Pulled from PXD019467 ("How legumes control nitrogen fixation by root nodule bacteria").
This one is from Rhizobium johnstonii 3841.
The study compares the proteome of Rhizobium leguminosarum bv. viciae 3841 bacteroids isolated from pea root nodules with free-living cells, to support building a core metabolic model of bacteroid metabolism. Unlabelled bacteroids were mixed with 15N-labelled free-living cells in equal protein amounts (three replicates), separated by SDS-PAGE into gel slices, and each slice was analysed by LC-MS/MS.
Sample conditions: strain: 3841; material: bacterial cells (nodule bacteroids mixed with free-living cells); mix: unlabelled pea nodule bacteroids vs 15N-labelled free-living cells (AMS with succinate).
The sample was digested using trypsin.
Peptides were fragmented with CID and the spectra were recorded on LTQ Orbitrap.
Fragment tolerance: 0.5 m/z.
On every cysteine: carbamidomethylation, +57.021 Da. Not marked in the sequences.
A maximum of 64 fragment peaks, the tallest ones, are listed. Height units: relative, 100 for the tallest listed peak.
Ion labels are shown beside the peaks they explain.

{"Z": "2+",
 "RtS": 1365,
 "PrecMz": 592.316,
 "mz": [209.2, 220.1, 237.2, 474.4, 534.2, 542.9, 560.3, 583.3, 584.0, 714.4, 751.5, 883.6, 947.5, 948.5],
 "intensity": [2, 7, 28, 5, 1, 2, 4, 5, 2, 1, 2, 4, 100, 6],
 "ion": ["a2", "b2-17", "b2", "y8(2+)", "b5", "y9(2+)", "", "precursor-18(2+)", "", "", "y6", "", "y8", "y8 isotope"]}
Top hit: VHPVTNTIM[+15.9949]R
Certainty: probable, 90%
Modified residues: oxidation on M9; Explained intensity: 94%; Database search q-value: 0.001; Protein match: FixA electron transfer protein (fixA, Q1M7V4)